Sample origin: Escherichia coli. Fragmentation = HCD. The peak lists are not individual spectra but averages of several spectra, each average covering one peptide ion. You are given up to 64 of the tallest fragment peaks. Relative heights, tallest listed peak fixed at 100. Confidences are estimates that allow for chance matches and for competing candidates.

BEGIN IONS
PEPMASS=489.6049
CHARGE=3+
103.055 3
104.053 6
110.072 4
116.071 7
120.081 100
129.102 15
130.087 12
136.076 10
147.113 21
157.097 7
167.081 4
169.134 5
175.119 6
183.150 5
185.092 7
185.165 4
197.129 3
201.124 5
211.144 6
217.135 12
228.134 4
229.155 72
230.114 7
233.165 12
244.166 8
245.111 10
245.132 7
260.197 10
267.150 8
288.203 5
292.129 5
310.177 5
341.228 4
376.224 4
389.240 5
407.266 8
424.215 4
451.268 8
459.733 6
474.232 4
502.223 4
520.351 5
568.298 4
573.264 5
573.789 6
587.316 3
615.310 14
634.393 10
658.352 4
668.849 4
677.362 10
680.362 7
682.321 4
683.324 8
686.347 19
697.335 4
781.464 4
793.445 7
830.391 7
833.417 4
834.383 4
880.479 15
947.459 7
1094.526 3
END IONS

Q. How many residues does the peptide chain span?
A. Length: 12 residues.

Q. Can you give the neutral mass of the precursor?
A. 1465.793 Da, from (m/z − 1.00728) × 3.

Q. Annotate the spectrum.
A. 147.113: y1 | 260.197: y2 | 407.266: y3 | 520.351: y4 | 634.393: y5 | 781.464: y6 | 677.362: y11++ | 615.310: b5 | 686.347: b6 | 833.417: b7 | 947.459: b8 | 474.232: b8++ | 129.102: y1-H2O | 130.087: y1-NH3 | 668.849: y11-NH3++ | 201.124: a2 | 587.316: a5 | 658.352: a6 | 502.223: int DRTE | 120.081: imm. F

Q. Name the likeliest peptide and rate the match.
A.
1. IDRTEAFNLFIK (almost certain, 99%)